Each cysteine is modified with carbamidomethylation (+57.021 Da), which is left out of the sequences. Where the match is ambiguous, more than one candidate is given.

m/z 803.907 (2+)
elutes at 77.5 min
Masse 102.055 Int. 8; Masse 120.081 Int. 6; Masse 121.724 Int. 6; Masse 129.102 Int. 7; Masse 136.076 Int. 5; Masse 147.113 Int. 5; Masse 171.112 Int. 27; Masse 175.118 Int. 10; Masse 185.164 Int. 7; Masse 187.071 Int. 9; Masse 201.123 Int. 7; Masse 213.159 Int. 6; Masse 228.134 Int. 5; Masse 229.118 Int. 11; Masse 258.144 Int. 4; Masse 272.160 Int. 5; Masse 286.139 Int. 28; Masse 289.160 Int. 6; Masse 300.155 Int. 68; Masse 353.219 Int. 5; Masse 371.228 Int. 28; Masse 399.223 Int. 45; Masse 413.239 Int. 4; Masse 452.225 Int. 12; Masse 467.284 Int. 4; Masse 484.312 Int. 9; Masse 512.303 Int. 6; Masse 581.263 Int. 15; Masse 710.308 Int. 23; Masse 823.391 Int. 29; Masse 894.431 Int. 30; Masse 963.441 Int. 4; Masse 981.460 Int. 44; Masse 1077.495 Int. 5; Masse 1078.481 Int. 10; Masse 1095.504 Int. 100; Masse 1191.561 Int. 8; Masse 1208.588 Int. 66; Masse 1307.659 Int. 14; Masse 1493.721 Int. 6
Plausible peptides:
#1 IGEVINSALEEYNR: confident, 99%
Formula: C69H111N19O25; Calculated monoisotopic mass: 1605.7999 Da; Matched intensity: 94%; Bond coverage: 13 of 13; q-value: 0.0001; Precursor neutral mass: 1605.799 Da
Fragment assignments:
Masse 102.055 Int. 8 = Imm-E; Masse 120.081 Int. 6 = unknown; Masse 121.724 Int. 6 = unknown; Masse 129.102 Int. 7 = unknown; Masse 136.076 Int. 5 = Imm-Y; Masse 147.113 Int. 5 = unknown; Masse 171.112 Int. 27 = b2; Masse 175.118 Int. 10 = y1; Masse 185.164 Int. 7 = int(VI-CO); Masse 187.071 Int. 9 = int(GE); Masse 201.123 Int. 7 = int(EV-CO); Masse 213.159 Int. 6 = int(VI); Masse 228.134 Int. 5 = int(IN); Masse 229.118 Int. 11 = int(EV); Masse 258.144 Int. 4 = unknown; Masse 272.160 Int. 5 = a3; Masse 286.139 Int. 28 = int(GEV); Masse 289.160 Int. 6 = y2; Masse 300.155 Int. 68 = b3; Masse 353.219 Int. 5 = unknown; Masse 371.228 Int. 28 = a4; Masse 399.223 Int. 45 = b4; Masse 413.239 Int. 4 = unknown; Masse 452.225 Int. 12 = y3; Masse 467.284 Int. 4 = unknown; Masse 484.312 Int. 9 = a5; Masse 512.303 Int. 6 = b5; Masse 581.263 Int. 15 = y4; Masse 710.308 Int. 23 = y5; Masse 823.391 Int. 29 = y6; Masse 894.431 Int. 30 = y7; Masse 963.441 Int. 4 = y8-H2O; Masse 981.460 Int. 44 = y8; Masse 1077.495 Int. 5 = y9-H2O; Masse 1078.481 Int. 10 = y9-NH3; Masse 1095.504 Int. 100 = y9; Masse 1191.561 Int. 8 = y10-NH3; Masse 1208.588 Int. 66 = y10; Masse 1307.659 Int. 14 = y11; Masse 1493.721 Int. 6 = y13

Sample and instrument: Origin (species): Marchantia polymorpha. Sample conditions: run type: fraction series; material: thallus with rhizoids; pooled conditions: Tak-1, Tak-2, Mpfer-1, Mpmri-1; extract: strong cation exchange fractionation; fraction: SCX fraction 7. The proteins underwent trypsin digestion. Fragmentation by HCD; spectra measured on Q Exactive Plus.